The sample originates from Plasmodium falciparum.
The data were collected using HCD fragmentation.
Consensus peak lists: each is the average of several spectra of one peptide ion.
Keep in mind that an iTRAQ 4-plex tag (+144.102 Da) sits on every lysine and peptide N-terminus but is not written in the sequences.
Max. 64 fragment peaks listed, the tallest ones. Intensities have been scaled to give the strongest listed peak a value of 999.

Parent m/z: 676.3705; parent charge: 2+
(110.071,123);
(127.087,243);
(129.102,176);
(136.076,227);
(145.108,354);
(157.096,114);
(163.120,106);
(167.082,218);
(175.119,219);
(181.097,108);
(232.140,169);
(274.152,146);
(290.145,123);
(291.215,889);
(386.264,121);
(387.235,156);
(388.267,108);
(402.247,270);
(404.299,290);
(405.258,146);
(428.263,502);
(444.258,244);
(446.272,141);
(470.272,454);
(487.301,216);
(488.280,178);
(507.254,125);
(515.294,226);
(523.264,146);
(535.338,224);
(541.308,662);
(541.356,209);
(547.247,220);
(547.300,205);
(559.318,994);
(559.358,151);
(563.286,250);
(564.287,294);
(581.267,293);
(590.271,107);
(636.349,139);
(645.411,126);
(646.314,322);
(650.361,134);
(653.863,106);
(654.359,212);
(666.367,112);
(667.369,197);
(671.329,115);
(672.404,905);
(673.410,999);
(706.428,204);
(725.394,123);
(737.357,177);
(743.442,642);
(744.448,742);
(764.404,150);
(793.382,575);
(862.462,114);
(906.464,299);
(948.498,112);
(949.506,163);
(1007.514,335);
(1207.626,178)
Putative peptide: SITLFVQEDR [almost certain, 99%]
Modifications: only the fixed ones | Chemical formula: C57[13C]3H98N15[15N]O19 | Order taken from the database: Q7-E8
Annotated peaks: 145.108 = cleaved tag, 175.119 = y1+, 232.140 = b1+, 290.145 = y2+, 428.263 = b3-H2O+, 446.272 = b3+, 488.280 = internal LFVQ, 547.247 = y4+, 559.358 = b4+, 646.314 = y5+, 667.369 = precursor-H2O++, 706.428 = b5+, 793.382 = y6+, 906.464 = y7+, 1007.514 = y8+